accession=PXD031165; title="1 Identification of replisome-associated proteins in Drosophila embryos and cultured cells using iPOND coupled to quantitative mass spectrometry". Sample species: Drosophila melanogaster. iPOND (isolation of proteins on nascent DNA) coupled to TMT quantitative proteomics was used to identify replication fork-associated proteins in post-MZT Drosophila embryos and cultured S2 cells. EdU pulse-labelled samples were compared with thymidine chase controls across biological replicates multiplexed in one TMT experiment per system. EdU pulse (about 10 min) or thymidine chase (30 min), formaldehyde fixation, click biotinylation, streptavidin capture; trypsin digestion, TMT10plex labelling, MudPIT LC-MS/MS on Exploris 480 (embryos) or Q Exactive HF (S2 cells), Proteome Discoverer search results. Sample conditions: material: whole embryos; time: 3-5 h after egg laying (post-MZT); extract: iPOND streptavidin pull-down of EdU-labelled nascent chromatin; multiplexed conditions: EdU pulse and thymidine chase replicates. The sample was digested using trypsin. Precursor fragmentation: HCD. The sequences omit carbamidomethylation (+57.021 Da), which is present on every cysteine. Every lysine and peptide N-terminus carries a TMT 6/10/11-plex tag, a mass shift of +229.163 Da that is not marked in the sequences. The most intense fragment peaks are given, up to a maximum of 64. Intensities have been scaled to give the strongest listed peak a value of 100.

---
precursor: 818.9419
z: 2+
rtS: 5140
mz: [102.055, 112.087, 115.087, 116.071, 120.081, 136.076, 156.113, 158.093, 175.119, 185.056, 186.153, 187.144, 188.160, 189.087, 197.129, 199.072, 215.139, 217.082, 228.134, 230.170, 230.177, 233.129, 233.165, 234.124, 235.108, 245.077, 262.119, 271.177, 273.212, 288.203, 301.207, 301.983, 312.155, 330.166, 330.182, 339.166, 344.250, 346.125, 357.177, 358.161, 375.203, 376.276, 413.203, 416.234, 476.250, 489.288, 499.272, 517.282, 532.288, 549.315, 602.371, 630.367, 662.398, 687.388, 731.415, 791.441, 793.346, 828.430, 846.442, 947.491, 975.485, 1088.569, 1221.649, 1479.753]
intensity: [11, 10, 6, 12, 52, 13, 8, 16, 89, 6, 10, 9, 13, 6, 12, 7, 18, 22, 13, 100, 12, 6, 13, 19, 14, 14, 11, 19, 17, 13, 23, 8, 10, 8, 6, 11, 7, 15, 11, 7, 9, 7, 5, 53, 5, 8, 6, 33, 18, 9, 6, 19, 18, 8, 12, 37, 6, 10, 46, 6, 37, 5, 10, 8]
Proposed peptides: {"ADTLTDEINFLR": "99%"}
Mods: only the fixed ones
Molecular formula: C69[13C]4H118N17[15N]O24
Monoisotopic mass: 1635.8671 Da
Precursor error: +1.3 ppm
Intensity explained: 84%
Cleavages seen: 10 of 11
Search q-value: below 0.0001
Order taken from the database: N9-F10
Labelled peaks: 175.119 is y1 | 288.203 is y2 | 549.315 is y4 | 662.398 is y5 | 791.441 is y6 | 1221.649 is y10 | 301.207 is b1 | 416.234 is b2 | 517.282 is b3 | 630.367 is b4 | 731.415 is b5 | 846.442 is b6 | 975.485 is b7 | 1088.569 is b8 | 158.093 is y1-NH3 | 271.177 is y2-NH3 | 532.288 is y4-NH3 | 499.272 is b3-H2O | 828.430 is b6-H2O | 273.212 is a1 | 489.288 is a3 | 602.371 is a4 | 947.491 is a7 | 187.144 is internal TL-CO | 189.087 is internal DT-CO | 197.129 is internal TL-H2O | 199.072 is internal DT-H2O | 215.139 is internal TL | 217.082 is internal DT | 228.134 is internal IN | 234.124 is internal NF-CO | 245.077 is internal DE | 262.119 is internal NF | 312.155 is internal DTL-H2O | 330.166 is internal DTL | 339.166 is internal EIN-H2O | 346.125 is internal TDE | 357.177 is internal EIN | 358.161 is internal DEI | 375.203 is internal INF | 102.055 is imm E | 112.087 is imm R-NH3 | 120.081 is imm F | 230.170 is cleaved tag